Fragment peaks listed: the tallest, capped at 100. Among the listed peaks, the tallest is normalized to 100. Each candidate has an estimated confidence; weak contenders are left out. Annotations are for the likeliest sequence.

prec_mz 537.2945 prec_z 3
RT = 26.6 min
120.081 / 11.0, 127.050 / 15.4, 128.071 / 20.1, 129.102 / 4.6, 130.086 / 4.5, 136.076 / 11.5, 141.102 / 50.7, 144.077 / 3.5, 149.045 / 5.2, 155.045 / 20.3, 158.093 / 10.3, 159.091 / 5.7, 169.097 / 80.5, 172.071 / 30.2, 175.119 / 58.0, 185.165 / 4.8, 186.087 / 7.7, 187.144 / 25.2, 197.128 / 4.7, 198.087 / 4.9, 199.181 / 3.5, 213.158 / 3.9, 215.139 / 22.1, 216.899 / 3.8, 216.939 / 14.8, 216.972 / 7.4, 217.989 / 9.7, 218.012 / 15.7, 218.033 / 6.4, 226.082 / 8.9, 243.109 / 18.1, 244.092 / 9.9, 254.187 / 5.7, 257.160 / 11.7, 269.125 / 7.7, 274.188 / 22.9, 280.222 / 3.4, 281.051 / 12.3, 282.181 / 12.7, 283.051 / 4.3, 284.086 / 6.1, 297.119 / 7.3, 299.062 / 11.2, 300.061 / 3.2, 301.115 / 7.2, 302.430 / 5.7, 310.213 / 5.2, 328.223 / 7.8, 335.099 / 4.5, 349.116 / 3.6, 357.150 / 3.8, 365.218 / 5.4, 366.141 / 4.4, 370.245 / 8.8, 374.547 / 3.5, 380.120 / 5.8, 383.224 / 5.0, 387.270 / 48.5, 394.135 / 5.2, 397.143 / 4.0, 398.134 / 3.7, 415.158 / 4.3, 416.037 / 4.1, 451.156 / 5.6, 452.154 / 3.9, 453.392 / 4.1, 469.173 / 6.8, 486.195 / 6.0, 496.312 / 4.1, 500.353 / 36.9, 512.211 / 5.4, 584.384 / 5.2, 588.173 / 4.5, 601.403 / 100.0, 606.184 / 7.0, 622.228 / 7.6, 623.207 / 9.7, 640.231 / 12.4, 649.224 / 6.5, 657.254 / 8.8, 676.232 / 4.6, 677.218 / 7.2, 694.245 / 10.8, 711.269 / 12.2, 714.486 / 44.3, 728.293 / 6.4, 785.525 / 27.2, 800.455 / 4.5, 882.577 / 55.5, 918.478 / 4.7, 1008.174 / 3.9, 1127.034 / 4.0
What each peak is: y1 175.119; y2 274.188; y3 387.270; y4 500.353; y5 601.403; y6 714.486; y7 785.525; y8 882.577; b2 172.071; b3 301.115; b4 415.158; b5 486.195; b7 657.254; b8 728.293; y1-NH3 158.093; y2-NH3 257.160; y3-NH3 370.245; y5-NH3 584.384; b2-NH3 155.045; b3-NH3 284.086; b4-H2O 397.143; b4-NH3 398.134; b5-NH3 469.173; b7-NH3 640.231; b8-NH3 711.269; a2 144.077; int(AP-CO) 141.102; int(AP) 169.097; int(LV-CO) 185.165; int(NA) 186.087; int(IT-CO) 187.144; int(IT-H2O) 197.128; int(LV) 213.158; int(IT) 215.139; int(NE-H2O) 226.082; int(ANG) 243.109; int(NE) 244.092; int(PAI) 282.181; int(ITL-H2O) 310.213; int(ITL) 328.223; int(NANG) 357.150; int(PAITL) 496.312
Match: GNENANGAPAITLLVR
Reliability: 99%
Mods: none
Precursor error: +2.0 ppm
Share of listed intensity explained: 71%
Bonds covered: 13 of 15

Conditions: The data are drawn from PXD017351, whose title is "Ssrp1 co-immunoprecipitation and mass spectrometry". Organism of origin: Mus musculus. Sample details: strain: E14 embryonic stem cells; material: cells; treatment: bait: 3HA-Ssrp1; extract: anti-HA immunoprecipitation. Protease used: trypsin. Precursors were fragmented using HCD; instrument: Q Exactive.